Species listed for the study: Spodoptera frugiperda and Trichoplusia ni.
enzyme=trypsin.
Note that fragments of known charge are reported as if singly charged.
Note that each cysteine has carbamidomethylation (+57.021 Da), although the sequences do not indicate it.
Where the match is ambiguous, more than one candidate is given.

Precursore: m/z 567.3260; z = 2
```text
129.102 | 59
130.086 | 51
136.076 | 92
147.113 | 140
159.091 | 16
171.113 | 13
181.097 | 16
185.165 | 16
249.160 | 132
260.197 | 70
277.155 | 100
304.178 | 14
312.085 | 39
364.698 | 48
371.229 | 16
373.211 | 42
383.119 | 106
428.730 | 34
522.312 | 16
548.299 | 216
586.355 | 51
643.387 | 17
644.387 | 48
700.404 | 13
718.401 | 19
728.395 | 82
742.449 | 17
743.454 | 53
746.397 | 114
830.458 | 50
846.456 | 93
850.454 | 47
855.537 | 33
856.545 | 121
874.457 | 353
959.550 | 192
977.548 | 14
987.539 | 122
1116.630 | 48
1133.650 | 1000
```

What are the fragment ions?
129.102: y1-H2O; 130.086: y1-NH3; 147.113: y1; 260.197: y2; 304.178: b2; 364.698: b6-H2O 2+; 371.229: y3-NH3; 428.730: b7-H2O 2+; 548.299: b4; 586.355: y5; 718.401: a6; 728.395: b6-H2O; 746.397: b6; 874.457: b7; 959.550: a8; 977.548: y8; 987.539: b8; 1133.650: prec

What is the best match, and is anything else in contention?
{"RFPFPTQIK": "firm, 99%"}

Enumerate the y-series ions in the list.
y1, y2, y5 and y8.